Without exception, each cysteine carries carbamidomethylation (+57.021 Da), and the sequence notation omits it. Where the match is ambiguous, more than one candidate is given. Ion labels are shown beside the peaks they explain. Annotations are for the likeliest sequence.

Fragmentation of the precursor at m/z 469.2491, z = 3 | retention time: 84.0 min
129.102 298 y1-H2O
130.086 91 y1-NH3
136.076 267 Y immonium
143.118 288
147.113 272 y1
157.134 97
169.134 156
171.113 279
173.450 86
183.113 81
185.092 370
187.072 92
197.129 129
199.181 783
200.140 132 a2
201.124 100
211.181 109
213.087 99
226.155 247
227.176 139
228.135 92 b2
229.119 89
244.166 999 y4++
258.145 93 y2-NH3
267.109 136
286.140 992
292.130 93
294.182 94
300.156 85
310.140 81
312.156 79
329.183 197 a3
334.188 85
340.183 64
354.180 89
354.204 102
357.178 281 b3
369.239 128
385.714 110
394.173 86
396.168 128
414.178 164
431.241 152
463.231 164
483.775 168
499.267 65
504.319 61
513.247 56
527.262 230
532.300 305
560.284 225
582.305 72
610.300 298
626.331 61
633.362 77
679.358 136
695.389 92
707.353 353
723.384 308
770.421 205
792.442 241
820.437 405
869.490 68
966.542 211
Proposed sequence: NIEAEYQALVQK [90%]
Modifications: none
Molecular formula: C62H100N16O21
Error: +0.4 ppm
Explained intensity: 22%
Bonds covered: 4 of 11
Neutral mass: 1404.725 Da
Residues the ladder does not order: N1-I2, A4-A8, L9-Q11
Probable second peptide in the scan: LLDPPVHEFLPK [z=3] - b2 227.18, y4 504.32, y5 633.36, y6 770.42, y7 869.49, y8 966.54

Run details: The sample material stems from Fusobacterium nucleatum subsp. nucleatum ATCC 23726. Recorded for this sample: strain: ATCC 23726; material: cells; genome: NZ_CP028109.1. Proteins were subjected to digestion with trypsin. MS instrument: Orbitrap Fusion | fragmentation: HCD.